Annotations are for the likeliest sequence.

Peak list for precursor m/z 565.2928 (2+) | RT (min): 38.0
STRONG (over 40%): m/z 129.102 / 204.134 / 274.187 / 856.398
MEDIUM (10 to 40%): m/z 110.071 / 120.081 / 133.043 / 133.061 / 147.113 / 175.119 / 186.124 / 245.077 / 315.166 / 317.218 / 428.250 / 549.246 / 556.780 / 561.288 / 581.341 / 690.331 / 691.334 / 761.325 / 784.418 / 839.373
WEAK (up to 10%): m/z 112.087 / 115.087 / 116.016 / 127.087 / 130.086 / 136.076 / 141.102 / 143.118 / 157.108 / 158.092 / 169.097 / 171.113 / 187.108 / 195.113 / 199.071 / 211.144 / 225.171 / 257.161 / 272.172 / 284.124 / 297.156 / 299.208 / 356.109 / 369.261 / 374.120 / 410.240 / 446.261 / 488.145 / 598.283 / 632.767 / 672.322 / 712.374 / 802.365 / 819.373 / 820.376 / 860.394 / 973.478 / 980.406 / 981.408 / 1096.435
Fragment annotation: 175.119 [y1] | 274.187 [y2] | 549.246 [y4] | 761.325 [y6] | 860.394 [y7] | 973.478 [y8] | 369.261 [b3] | 581.341 [b5] | 856.398 [b7] | 157.108 [y1-H2O] | 158.092 [y1-NH3] | 257.161 [y2-NH3] | 839.373 [b7-NH3] | 556.780 [p-NH3 2+] | 488.145 [internal PDC(cam)D] | 112.087 [imm R-NH3] | 133.043 [imm C(cam)]
Assignment: RLVPDC(cam)DVR (near certain)
Modifications: carbamidomethylation on C6
Formula: C46H80N16O15S
Calculated monoisotopic mass: 1128.5710 Da
Error: +0.1 ppm
Observed mass: 1128.571 Da
Order taken from the database: P4-D5, C6-D7
Probably co-isolated: LGKEPADC(cam)EEDELGK (3+), giving 147.113 [y1] | 171.113 [b2] | 204.134 [y2] | 299.208 [b3] | 317.218 [y3] | 428.250 [b4] | 446.261 [y4] | 561.288 [y5] | 690.331 [y6] | 819.373 [y7]

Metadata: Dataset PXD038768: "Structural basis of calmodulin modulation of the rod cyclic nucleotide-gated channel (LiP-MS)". Organism of origin: Bos taurus. Recorded for this sample: material: rod outer segment membranes. The enzyme used for digestion was trypsin. Data were collected with HCD fragmentation on Orbitrap Exploris 480.